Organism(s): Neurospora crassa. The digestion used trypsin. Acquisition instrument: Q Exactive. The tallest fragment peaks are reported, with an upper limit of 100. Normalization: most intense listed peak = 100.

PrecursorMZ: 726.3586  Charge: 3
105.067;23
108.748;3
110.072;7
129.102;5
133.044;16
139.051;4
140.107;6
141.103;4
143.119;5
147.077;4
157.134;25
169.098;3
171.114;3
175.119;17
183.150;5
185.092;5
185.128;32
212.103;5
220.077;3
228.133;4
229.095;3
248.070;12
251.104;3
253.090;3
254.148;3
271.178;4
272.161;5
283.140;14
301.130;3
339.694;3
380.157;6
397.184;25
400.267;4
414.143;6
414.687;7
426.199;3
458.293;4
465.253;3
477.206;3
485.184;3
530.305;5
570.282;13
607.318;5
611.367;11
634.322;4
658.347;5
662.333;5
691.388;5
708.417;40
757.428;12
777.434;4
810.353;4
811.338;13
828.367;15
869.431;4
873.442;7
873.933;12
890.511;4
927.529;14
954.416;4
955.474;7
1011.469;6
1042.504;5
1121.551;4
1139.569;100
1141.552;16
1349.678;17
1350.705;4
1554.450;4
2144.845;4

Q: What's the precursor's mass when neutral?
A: Neutral mass = 3 × (m/z − 1.00728) = 2176.054 Da.

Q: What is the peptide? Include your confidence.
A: LASC(cam)PANNPLPSSC(cam)PPNRPK
How sure: confident

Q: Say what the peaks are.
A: 1139.569: y10; 708.417: y6; 185.128: b2; 397.184: PANN internal; 157.134: a2; 1349.678: y12; 133.044: Imm-C(cam); 828.367: b8; 283.140: PAN internal; 570.282: y10++; 811.338: b8-NH3; 248.070: SC(cam) internal; 611.367: y5; 955.474: y8; 873.442: y16++; 185.092: PS internal; 1042.504: y9; 691.388: y6-NH3; 272.161: b3; 607.318: PANNPL internal; 212.103: NP internal; 129.102: y1-H2O; 400.267: y3; 810.353: b8-H2O; 1121.551: y10-H2O; 141.103: PA-CO internal; 229.095: NN internal; 254.148: b3-H2O; 169.098: PA internal; 220.077: SC(cam)-CO internal